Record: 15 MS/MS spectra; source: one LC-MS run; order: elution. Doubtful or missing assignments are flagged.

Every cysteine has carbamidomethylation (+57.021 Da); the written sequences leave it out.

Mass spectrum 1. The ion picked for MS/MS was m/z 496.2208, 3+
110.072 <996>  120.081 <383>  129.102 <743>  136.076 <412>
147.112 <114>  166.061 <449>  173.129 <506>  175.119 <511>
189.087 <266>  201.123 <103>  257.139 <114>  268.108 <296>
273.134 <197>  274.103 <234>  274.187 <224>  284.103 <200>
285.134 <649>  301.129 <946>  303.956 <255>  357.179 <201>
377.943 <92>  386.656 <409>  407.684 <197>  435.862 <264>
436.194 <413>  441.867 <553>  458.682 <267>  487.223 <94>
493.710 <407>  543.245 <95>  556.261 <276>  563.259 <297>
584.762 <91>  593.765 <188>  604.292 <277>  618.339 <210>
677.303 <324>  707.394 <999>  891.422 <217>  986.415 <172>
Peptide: unassigned

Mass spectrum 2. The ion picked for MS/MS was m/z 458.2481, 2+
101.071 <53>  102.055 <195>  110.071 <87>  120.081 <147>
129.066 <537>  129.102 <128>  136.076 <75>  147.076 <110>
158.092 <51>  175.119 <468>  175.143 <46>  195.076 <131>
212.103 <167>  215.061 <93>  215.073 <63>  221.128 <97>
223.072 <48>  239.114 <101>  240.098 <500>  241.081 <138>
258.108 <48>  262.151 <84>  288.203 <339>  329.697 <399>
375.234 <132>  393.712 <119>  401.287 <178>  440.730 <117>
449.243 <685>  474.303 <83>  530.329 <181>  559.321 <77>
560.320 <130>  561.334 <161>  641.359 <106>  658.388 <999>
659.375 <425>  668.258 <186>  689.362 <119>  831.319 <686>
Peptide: QQEEILR
Confidence in the match: 95%
Fragment annotation: 101.071 -> a1, 102.055 -> imm(E), 158.092 -> y1-NH3, 175.119 -> y1, 239.114 -> b2-H2O, 240.098 -> b2-NH3, 288.203 -> y2, 401.287 -> y3, 449.243 -> prec-H2O²⁺, 530.329 -> y4, 641.359 -> y5-H2O, 659.375 -> y5
Probably co-isolated: EQPSVLSR, 2+, precursor 458.25. Ions: 258.108 -> b2, 262.151 -> y2, 375.234 -> y3, 474.303 -> y4, 561.334 -> y5, 658.388 -> y6

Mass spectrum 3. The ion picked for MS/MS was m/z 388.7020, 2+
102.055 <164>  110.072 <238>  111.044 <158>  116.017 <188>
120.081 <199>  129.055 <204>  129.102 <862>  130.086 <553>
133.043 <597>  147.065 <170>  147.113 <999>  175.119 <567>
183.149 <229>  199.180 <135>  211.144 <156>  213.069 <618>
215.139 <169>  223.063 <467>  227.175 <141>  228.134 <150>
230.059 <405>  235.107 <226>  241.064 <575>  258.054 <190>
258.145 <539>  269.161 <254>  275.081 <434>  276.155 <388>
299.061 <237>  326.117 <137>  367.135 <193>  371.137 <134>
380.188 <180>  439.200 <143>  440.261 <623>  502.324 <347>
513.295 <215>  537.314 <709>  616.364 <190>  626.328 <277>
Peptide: no peptide assigned

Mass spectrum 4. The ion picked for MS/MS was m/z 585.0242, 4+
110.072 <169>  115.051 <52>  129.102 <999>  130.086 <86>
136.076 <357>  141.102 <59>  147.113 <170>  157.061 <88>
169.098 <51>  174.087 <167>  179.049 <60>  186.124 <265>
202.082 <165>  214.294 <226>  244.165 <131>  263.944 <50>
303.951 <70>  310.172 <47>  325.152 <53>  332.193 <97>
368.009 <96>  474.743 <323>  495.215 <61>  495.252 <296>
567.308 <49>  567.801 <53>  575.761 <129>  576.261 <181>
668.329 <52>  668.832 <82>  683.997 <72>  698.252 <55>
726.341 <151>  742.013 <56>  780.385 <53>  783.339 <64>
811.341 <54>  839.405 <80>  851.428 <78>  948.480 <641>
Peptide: no reliable match

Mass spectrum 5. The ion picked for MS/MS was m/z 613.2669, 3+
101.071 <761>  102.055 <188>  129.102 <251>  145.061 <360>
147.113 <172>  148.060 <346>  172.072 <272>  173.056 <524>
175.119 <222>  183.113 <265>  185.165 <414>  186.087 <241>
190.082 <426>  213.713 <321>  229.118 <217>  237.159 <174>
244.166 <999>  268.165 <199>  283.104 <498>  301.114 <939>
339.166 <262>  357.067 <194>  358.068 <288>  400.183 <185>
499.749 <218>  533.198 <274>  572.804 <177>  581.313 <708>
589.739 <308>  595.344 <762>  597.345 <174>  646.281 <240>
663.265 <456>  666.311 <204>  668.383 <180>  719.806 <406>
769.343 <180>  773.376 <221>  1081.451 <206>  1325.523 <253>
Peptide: unassigned

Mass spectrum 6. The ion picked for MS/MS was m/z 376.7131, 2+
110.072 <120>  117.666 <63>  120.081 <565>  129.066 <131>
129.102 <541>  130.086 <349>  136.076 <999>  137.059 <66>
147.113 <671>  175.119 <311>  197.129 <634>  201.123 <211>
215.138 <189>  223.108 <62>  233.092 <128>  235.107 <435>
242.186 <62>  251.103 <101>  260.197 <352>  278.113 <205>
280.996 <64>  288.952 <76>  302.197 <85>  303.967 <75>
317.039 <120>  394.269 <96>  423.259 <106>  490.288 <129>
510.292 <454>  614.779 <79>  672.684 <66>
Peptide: unassigned

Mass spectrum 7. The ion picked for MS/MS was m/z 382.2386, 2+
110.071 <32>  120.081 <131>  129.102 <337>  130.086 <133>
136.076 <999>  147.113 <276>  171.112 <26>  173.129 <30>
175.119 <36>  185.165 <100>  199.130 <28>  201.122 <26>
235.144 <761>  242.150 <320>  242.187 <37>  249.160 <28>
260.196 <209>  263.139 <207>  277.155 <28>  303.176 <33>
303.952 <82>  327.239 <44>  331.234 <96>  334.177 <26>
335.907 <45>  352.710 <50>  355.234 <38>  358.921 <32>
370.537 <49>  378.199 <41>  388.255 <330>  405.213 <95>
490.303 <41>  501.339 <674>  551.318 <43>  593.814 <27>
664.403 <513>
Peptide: VYLGALK
Confidence in the match: 98%
Fragment annotation: 129.102 -> y1-H2O, 130.086 -> y1-NH3, 136.076 -> imm(Y), 147.113 -> y1, 171.112 -> internal LG, 235.144 -> a2, 242.150 -> internal LGA, 242.187 -> y2-H2O, 249.160 -> internal YL-CO, 260.196 -> y2, 263.139 -> b2, 277.155 -> internal YL, 331.234 -> y3, 334.177 -> internal YLG, 355.234 -> internal LGAL, 388.255 -> y4, 405.213 -> internal YLGA, 501.339 -> y5, 664.403 -> y6

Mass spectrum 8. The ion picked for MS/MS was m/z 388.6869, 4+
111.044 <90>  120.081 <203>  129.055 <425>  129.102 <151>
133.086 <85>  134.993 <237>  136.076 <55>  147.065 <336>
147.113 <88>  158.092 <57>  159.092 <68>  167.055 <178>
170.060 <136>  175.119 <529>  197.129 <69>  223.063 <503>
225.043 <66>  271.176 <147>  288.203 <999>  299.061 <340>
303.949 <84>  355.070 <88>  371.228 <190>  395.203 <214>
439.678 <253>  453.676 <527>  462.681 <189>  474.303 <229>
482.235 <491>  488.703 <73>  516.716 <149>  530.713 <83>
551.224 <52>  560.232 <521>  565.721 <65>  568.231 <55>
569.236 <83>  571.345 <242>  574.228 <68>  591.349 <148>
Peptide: KDWMWEDSSVLR
Confidence in the match: 85%
Fragment annotation: 158.092 -> y1-NH3, 159.092 -> imm(W), 175.119 -> y1, 271.176 -> y2-NH3, 288.203 -> y2, 474.303 -> y4, 530.713 -> b8-H2O²⁺, 574.228 -> b9-H2O²⁺

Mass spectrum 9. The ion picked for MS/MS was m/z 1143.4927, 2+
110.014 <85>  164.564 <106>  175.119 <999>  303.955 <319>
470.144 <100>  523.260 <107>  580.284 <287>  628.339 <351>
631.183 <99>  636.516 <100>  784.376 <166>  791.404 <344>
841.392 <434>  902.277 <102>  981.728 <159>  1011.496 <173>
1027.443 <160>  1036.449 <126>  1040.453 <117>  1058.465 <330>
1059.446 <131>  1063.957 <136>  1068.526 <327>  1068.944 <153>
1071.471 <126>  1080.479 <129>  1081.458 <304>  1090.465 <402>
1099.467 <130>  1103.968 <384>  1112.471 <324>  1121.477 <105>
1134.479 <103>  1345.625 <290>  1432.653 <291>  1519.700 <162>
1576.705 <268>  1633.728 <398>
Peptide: unknown

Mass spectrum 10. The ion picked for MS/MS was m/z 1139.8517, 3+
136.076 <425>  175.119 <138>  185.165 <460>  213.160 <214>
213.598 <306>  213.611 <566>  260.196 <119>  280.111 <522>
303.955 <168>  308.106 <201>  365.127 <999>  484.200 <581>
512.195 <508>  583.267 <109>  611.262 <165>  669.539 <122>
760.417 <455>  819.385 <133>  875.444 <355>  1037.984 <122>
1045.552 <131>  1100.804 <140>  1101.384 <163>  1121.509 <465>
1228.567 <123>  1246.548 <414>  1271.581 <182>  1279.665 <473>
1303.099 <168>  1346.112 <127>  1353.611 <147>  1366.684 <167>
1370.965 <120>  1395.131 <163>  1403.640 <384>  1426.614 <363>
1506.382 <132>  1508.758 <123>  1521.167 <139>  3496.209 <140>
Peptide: no reliable match
Several fragments fit a peptide of similar m/z: CFGFVTYSNVEEADAAM[+15.9949]AASPHAVDGNTVELK, 3+, precursor 1139.52. Ions: 260.196 -> y2, 308.106 -> b2, 365.127 -> b3, 512.195 -> b4, 611.262 -> b5, 760.417 -> y7, 875.444 -> y8, 1045.552 -> y10, 1279.665 -> y12

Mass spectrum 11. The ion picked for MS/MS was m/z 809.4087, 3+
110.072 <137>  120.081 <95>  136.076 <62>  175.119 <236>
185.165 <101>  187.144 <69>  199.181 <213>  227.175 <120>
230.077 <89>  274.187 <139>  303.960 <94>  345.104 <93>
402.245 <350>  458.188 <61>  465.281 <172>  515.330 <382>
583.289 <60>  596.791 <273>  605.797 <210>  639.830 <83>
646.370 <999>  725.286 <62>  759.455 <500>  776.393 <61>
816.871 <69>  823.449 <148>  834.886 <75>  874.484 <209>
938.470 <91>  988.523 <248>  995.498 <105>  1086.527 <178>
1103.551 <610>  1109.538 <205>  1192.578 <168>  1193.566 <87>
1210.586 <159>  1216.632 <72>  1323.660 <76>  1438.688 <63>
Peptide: unidentified

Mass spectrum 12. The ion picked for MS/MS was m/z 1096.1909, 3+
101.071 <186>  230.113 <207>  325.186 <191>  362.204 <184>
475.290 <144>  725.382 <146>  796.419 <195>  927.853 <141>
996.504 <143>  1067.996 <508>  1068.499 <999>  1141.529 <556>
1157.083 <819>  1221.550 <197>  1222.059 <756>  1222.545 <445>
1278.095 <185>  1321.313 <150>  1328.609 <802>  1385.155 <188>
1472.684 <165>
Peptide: no peptide assigned

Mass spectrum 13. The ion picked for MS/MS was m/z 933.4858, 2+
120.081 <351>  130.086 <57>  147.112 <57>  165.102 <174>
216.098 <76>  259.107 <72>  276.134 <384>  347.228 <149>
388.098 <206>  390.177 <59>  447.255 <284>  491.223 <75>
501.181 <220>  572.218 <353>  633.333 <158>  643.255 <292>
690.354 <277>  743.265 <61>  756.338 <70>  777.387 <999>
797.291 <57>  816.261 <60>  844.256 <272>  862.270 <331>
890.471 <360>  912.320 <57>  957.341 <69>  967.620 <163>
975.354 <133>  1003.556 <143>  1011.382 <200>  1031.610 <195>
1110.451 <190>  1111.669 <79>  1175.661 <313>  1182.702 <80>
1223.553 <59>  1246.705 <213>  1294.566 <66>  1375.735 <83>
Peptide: FQNTEAGSPTIM[+15.9949]LLSLK
Confidence in the match: 99%
Fragment annotation: 120.081 -> imm(F), 130.086 -> y1-NH3, 147.112 -> y1, 216.098 -> internal AGS, 259.107 -> b2-NH3, 276.134 -> b2, 347.228 -> y3, 390.177 -> b3, 491.223 -> b4, 967.620 -> y9-CH4SO, 1031.610 -> y9, 1111.669 -> y11-CH4SO, 1175.661 -> y11, 1182.702 -> y12-CH4SO, 1246.705 -> y12, 1375.735 -> y13

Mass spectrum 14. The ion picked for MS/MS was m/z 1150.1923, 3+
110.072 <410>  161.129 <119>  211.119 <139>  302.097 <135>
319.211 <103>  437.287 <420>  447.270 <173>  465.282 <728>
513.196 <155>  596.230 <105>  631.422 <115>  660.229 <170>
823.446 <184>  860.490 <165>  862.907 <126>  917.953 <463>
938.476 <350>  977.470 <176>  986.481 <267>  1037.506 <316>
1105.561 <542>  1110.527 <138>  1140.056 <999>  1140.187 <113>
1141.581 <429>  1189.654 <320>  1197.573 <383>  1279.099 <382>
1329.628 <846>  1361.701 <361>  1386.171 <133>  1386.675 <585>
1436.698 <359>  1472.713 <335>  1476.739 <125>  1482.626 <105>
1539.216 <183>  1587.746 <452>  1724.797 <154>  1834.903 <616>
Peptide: not identified

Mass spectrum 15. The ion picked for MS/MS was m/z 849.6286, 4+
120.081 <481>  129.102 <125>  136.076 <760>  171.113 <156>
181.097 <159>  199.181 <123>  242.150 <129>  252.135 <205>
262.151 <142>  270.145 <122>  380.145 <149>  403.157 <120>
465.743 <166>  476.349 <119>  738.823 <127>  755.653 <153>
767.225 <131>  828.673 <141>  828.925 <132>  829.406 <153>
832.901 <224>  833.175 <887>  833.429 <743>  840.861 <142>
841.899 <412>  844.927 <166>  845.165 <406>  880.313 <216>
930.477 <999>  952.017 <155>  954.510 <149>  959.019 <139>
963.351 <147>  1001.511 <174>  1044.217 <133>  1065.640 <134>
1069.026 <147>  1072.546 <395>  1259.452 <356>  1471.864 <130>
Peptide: unknown

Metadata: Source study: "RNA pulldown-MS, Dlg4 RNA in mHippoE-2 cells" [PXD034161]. Sample source (organism): Mus musculus. Sample conditions: strain: mHippoE-2; material: hippocampal cell line lysate; extract: RNA pulldown, streptavidin-agarose, biotin elution. Cleaved with trypsin. Data acquired on Q Exactive HF.